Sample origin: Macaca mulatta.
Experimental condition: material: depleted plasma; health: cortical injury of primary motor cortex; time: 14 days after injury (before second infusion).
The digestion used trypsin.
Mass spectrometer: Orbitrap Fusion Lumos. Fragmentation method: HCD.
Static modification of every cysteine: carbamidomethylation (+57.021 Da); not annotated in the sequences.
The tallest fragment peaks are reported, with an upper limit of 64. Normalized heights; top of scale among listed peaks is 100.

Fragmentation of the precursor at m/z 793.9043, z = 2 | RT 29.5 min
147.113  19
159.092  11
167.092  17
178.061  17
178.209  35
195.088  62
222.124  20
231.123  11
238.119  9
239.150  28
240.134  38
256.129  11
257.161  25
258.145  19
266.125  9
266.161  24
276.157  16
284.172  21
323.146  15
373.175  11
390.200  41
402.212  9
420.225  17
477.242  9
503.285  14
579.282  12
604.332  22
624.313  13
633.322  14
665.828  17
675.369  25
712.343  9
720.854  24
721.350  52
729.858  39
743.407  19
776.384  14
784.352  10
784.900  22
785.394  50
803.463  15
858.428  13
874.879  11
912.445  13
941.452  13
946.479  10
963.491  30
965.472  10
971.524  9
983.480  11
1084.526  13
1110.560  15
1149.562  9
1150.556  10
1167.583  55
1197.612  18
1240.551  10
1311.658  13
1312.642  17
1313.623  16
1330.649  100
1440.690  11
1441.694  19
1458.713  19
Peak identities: 147.113 is y1 +K, 276.157 is y2 +E, 390.200 is y3 +N, 503.285 is y4 +L, 604.332 is y5 +T, 675.369 is y6 +A, 803.463 is y7 +K, 963.491 is y8 +C, 1110.560 is y9 +F, 1167.583 is y10 +G, 1330.649 is y11 +Y, 665.828 is y11²⁺, 1458.713 is y12 +Q, 729.858 is y12²⁺, 257.161 is b2 +KQ, 420.225 is b3 +Y, 477.242 is b4 +G, 624.313 is b5 +F, 784.352 is b6 +C, 912.445 is b7 +K, 983.480 is b8 +A, 1084.526 is b9 +T, 1197.612 is b10 +L, 1311.658 is b11 +N, 1440.690 is b12 +E, 720.854 is b12²⁺, 258.145 is y2-H2O, 373.175 is y3-NH3, 946.479 is y8-NH3, 1149.562 is y10-H2O, 1150.556 is y10-NH3, 1312.642 is y11-H2O, 1313.623 is y11-NH3, 1441.694 is y12-NH3, 721.350 is y12-NH3²⁺, 239.150 is b2-H2O, 240.134 is b2-NH3, 402.212 is b3-H2O, 965.472 is b8-H2O, 712.343 is b12-NH3²⁺, 784.900 is precursor-H2O²⁺, 785.394 is precursor-NH3²⁺
Possible peptides:
  KQYGFCKATLNEK (confident, 99%)
Error: +1.1 ppm | Backbone bonds with an ion: 12 of 12 | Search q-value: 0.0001 | Residues the ladder does not order: none